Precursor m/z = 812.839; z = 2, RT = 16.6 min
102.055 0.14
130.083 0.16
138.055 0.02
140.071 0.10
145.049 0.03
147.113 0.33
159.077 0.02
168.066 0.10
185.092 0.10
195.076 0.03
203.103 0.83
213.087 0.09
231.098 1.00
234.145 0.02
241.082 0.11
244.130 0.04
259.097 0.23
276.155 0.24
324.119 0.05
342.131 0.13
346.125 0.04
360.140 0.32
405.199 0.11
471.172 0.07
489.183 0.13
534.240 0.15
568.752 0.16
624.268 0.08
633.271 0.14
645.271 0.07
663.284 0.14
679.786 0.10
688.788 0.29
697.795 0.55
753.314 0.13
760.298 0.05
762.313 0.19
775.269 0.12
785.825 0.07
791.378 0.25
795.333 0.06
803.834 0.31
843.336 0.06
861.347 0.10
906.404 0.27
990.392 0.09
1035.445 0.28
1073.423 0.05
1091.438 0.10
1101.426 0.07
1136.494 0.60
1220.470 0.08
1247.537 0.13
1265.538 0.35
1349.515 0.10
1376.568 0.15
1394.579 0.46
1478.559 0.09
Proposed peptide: TEEETEDKEEEEK, 0.99
Cleavages seen: 12 of 12; Order taken from the database: none
Fragment ions: 147.113 y1 | 276.155 y2 | 405.199 y3 | 534.240 y4 | 663.284 y5 | 791.378 y6 | 906.404 y7 | 1035.445 y8 | 1136.494 y9 | 568.752 y9(2+) | 1265.538 y10 | 633.271 y10(2+) | 1394.579 y11 | 697.795 y11(2+) | 762.313 y12(2+) | 231.098 b2 | 360.140 b3 | 489.183 b4 | 1091.438 b9 | 1220.470 b10 | 1349.515 b11 | 1478.559 b12 | 645.271 y5-18 | 1247.537 y10-18 | 624.268 y10-18(2+) | 1376.568 y11-18 | 688.788 y11-18(2+) | 753.314 y12-18(2+) | 213.087 b2-18 | 342.131 b3-18 | 471.172 b4-18 | 1073.423 b9-18 | 203.103 a2 | 803.834 precursor-18(2+) | 244.130 int(DK) | 346.125 int(TED) | 102.055 imm E

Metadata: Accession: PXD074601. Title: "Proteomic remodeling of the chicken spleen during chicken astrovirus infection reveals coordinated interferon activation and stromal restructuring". The material is from Gallus gallus. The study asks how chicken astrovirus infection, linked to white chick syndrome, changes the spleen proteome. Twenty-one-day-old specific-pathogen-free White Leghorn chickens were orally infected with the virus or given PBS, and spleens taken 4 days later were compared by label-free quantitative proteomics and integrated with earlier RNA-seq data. Sample conditions: strain: specific-pathogen-free White Leghorn; material: spleen; time: 4 days post-infection. Proteolysis was carried out with trypsin. The experiment used Q Exactive as its mass spectrometer.